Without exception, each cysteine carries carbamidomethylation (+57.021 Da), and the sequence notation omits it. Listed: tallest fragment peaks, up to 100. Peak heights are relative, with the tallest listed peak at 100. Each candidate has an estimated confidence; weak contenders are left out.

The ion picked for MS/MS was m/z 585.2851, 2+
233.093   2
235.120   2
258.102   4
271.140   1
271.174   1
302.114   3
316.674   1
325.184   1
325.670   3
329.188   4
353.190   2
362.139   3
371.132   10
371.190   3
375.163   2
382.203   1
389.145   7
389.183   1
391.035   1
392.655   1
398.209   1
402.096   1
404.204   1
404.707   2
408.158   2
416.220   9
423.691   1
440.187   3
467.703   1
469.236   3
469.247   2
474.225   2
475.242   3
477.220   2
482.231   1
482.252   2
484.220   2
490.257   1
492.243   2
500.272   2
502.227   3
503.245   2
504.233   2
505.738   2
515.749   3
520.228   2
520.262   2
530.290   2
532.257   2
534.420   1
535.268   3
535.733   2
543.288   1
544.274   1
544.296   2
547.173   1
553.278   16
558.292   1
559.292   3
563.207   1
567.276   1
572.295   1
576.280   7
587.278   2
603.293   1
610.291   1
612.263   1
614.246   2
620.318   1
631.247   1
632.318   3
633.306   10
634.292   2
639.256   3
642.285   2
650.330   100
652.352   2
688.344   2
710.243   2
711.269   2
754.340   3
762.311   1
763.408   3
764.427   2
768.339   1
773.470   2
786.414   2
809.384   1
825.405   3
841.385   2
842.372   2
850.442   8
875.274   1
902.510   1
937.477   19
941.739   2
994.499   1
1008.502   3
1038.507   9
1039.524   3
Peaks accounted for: 329.188 [y3 +PGR], 416.220 [y4 +S], 553.278 [y5 +H], 650.330 [y6 +P], 325.670 [y6++], 763.408 [y7 +L], 382.203 [y7++], 850.442 [y8 +S], 937.477 [y9 +S], 469.247 [y9++], 1038.507 [y10 +T], 233.093 [b2 +MT], 754.340 [b7], 841.385 [b8 +S], 398.209 [y4-H2O], 535.268 [y5-H2O], 632.318 [y6-H2O], 633.306 [y6-NH3], 302.114 [b3-H2O], 389.145 [b4-H2O], 502.227 [b5-H2O], 576.280 [parent-H2O++]
Best hit: MTSSLPHSPGR
Probability correct: 99%
Also possible: none
PTMs: none
Elemental formula: C48H80N16O16S
Precursor neutral mass: 1168.556 Da

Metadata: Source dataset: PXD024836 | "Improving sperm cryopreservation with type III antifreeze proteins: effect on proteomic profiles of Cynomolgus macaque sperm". Recorded for this sample: organism: Macaca fascicularis; material: sperm. Proteins were proteolysed with trypsin. The measurements were made on timsTOF Pro.